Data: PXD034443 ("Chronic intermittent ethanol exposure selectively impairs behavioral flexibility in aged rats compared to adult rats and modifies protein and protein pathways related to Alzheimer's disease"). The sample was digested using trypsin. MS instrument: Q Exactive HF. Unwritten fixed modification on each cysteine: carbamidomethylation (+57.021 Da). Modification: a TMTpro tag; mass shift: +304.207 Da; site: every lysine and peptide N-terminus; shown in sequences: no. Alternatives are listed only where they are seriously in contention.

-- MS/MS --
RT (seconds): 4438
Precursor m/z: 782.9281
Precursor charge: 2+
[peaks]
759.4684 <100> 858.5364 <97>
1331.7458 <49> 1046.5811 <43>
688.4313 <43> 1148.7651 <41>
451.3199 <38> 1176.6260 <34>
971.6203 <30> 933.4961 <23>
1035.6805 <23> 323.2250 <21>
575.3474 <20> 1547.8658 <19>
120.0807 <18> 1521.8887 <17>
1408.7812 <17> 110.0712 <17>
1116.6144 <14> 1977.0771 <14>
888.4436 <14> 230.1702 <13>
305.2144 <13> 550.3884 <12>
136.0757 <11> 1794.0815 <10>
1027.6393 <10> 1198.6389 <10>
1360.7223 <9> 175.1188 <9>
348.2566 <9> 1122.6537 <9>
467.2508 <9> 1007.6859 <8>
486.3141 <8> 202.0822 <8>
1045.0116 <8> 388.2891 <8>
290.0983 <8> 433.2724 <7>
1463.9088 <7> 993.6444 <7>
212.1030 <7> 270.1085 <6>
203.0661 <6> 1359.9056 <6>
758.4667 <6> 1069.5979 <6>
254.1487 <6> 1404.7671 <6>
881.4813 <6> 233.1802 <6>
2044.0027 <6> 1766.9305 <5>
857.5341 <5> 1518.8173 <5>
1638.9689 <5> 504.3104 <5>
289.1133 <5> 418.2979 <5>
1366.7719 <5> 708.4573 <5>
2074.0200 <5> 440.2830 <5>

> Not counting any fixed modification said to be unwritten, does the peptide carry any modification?
No modifications to list.

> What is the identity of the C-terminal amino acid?
That is serine (S).

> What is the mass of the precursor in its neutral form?
1563.842 Da, i.e. (m/z − 1.00728) × 2.

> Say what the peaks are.
433.2724: b1 +Q | 504.3104: b2 +A | 575.3474: b3 +A | 688.4313: b4 +I | 759.4684: b5 +A | 858.5364: b6 +V | 971.6203: b7 +L | 202.0822: y2-18 | 203.0661: y2-17 | 289.1133: y3-18 | 290.0983: y3-17 | 305.2144: cleaved tag

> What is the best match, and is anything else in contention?
QAAIAVLGTESNS
Estimated confidence: 99%

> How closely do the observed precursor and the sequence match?
m/z calculated: 782.9287. Resulting error: -0.8 ppm.